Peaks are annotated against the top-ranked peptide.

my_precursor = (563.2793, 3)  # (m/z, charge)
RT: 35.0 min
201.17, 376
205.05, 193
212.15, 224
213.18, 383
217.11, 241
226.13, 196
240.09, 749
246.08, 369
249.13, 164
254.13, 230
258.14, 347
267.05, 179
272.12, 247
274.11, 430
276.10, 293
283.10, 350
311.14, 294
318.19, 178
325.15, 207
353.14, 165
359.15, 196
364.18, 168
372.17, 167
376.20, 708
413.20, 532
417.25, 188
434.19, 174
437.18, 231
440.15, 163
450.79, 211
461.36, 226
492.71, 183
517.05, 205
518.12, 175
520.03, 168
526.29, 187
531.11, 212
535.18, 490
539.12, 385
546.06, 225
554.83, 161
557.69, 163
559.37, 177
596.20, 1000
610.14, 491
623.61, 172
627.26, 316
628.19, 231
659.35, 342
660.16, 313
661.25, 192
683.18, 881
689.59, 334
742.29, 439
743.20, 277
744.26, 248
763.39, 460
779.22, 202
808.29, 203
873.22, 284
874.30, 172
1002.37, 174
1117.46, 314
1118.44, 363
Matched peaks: y2 (276.10); y3 (413.20); y4 (526.29); y5 (627.26); y6 (742.29); y7 (873.22); y7++ (437.18); y8 (1002.37); y9 (1117.46); y9++ (559.37); y10++ (610.14); y11++ (659.35); y11+++ (440.15); b3 (272.12); b10++ (531.11); y8-H2O++ (492.71); b3-H2O (254.13); b4-H2O (353.14); y7 M+1 (874.30)
Match: IGTVVTDEMDTLHEK, almost certain, 99%
Modified residues: none
Backbone bonds with an ion: 11 of 14
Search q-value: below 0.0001
Organism: Bacillus subtilis
Measured neutral mass: 1686.816 Da
Order not fixed by the main ion series: I1-T3, E14-K15

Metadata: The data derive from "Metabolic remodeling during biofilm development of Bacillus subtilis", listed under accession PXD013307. Sample: Bacillus subtilis subsp. subtilis NCIB 3610 = ATCC 6051 = DSM 10. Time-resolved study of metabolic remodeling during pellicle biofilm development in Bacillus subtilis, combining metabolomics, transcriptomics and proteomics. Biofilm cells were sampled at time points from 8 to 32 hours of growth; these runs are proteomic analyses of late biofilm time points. Conditions of this sample: strain: NCIB 3610; material: pellicle biofilm cells; time: 28 h. The proteins underwent trypsin digestion. Which fragmentation method? HCD. The fragment scans are low resolution (about ±0.5 m/z).